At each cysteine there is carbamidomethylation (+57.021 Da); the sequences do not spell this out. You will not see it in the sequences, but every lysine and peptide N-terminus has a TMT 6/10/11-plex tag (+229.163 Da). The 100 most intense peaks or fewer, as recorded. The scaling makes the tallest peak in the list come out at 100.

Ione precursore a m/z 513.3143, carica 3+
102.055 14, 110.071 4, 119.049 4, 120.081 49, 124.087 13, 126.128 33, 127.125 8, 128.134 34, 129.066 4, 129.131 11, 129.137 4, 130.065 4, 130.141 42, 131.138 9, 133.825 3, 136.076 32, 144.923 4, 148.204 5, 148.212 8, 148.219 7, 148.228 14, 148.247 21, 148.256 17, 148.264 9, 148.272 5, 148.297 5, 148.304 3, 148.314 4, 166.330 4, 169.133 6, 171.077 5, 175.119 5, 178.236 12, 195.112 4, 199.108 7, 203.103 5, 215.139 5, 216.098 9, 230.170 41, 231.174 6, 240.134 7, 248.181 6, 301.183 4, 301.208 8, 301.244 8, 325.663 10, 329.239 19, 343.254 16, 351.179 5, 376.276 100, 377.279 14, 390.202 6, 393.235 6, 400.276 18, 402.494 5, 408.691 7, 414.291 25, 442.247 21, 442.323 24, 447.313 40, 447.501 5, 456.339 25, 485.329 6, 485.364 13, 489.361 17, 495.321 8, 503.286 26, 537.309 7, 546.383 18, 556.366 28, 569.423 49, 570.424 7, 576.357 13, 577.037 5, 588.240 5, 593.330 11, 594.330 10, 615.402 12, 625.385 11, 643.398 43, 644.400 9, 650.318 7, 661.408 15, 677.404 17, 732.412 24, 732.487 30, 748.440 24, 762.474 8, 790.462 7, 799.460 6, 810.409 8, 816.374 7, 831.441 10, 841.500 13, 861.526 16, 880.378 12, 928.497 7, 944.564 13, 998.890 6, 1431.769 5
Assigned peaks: 376.276 y1, 447.313 y2, 576.357 y3, 677.404 y4, 343.254 b1, 456.339 b2, 569.423 b3, 732.487 b4, 861.526 b5, 944.564 b6-18, 102.055 immonium E, 136.076 immonium Y, 230.170 tag ion, 126.128 tag reporter, 127.125 tag reporter, 128.134 tag reporter, 129.131 tag reporter, 129.137 tag reporter, 130.141 tag reporter, 131.138 tag reporter, 231.174 tag ion 13C, 377.279 y1 13C, 570.424 b3 13C
Peptide: LLIYETEAK, 0.99
PTMs: only the fixed ones
Theoretical neutral mass: 1536.9169 Da
Precursor error: +2.7 ppm
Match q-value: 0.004
Neutral mass: 1536.921 Da
Order taken from the database: none
Another precursor seems to contribute: VLNSFSDGLK (3+, m/z 513.30): 442.323 b2, 489.361 y2, 546.383 y3, 556.366 b3, 643.398 b4, 661.408 y4, 748.440 y5, 790.462 b5

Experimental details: The biological source of the sample is Felis catus. Conditions of this sample: material: kidney medulla. Protease for the digest: trypsin. Run on Orbitrap Fusion Lumos.